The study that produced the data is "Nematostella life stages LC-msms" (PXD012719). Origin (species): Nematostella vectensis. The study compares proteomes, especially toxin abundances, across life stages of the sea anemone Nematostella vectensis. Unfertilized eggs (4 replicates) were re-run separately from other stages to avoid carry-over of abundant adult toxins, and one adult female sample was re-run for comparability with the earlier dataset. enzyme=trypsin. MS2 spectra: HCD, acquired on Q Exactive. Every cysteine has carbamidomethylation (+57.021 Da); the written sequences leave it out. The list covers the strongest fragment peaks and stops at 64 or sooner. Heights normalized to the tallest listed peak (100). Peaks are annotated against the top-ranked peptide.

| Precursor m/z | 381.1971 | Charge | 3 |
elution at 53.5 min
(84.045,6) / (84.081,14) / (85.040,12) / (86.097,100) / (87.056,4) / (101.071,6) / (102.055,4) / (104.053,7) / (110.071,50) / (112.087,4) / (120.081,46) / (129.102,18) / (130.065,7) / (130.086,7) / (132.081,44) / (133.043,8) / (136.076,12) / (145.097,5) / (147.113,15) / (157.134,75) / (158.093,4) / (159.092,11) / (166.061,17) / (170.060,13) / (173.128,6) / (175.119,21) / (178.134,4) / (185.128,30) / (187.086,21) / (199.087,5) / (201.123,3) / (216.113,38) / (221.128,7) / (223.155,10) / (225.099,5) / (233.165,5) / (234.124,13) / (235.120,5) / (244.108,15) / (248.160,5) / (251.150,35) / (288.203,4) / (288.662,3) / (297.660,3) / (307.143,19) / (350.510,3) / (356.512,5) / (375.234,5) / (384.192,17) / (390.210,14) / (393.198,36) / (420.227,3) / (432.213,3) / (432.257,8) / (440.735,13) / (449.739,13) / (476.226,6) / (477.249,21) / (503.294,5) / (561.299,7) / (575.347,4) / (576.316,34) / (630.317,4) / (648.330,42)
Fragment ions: 175.119 [y1 +R]; 288.203 [y2 +L]; 375.234 [y3 +S]; 432.257 [y4 +G]; 561.299 [y5 +E]; 648.330 [y6 +S]; 393.198 [y7^2 +H]; 449.739 [y8^2 +L]; 244.108 [b2 +GW]; 158.093 [y1-17]; 630.317 [y6-18]; 384.192 [y7-18^2]; 440.735 [y8-18^2]; 216.113 [a2]; 84.045 [Imm-E-18]; 86.097 [Imm-L/I]; 102.055 [Imm-E]; 110.071 [Imm-H]; 112.087 [Imm-R-17]; 159.092 [Imm-W]
Possible identities:
1. GWLHSEGSLR (firm, 99%)
Modifications: none
Chemical formula: C50H76N16O15
Monoisotopic mass: 1140.5676 Da
Measured neutral mass: 1140.569 Da